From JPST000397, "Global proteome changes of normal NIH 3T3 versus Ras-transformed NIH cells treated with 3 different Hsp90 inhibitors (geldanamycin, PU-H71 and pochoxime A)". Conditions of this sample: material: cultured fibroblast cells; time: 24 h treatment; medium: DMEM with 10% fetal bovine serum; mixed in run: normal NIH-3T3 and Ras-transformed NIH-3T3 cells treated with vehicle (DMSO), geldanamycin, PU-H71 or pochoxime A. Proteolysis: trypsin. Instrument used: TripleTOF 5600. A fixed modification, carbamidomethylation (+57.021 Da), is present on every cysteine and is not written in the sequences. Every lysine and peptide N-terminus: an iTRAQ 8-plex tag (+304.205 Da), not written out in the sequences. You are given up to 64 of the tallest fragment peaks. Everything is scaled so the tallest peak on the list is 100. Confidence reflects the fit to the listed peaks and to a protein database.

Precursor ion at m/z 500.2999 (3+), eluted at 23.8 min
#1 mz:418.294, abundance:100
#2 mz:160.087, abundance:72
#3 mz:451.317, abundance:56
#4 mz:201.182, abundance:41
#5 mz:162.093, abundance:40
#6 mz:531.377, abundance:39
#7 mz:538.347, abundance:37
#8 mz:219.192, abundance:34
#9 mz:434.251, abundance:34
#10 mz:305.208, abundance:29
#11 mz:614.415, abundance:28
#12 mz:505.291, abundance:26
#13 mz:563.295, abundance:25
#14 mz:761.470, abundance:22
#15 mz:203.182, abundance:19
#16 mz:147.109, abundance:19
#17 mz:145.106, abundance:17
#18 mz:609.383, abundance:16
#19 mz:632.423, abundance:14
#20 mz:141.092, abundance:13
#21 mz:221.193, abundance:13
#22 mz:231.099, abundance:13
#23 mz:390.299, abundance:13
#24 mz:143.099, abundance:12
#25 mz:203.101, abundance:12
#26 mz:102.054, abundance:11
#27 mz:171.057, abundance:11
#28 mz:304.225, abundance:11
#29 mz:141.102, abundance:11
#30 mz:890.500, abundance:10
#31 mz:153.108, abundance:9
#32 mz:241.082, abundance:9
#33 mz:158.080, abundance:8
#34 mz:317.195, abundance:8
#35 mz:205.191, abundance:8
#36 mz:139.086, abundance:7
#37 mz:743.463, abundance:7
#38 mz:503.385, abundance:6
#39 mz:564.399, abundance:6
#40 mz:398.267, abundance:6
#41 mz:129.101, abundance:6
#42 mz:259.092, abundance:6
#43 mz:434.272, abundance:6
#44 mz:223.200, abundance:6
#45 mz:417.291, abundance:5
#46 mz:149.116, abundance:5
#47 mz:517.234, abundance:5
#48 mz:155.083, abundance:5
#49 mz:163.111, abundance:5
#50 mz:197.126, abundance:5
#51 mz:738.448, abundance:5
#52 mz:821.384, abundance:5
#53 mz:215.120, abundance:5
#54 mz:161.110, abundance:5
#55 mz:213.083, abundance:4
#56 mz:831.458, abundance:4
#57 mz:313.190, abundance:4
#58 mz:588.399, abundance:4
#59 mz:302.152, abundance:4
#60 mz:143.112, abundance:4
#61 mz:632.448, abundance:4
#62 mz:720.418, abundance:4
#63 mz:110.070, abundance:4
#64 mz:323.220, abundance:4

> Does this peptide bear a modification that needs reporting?
No, none to report.

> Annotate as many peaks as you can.
418.294 b1, 451.317 y1, 531.377 b2, 538.347 y2, 305.208 cleaved tag, 614.415 b3-H2O, 761.470 b4, 609.383 y3, 632.423 b3, 390.299 a1, 102.054 immonium E, 890.500 b5, 743.463 b4-H2O, 503.385 a2, 720.418 y4-H2O

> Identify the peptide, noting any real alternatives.
LITEEASK
Posterior probability: 99%

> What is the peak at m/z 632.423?
The peak at m/z 632.423 is the ion b3, which here means the first 3 residues (LIT), charge 1+.

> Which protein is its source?
Isocitrate dehydrogenase [NAD] subunit alpha, mitochondrial (Idh3a, Q9D6R2), residues 170 to 177.

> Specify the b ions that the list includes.
b1, b2, b3, b4 and b5.

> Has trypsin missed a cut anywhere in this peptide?
No.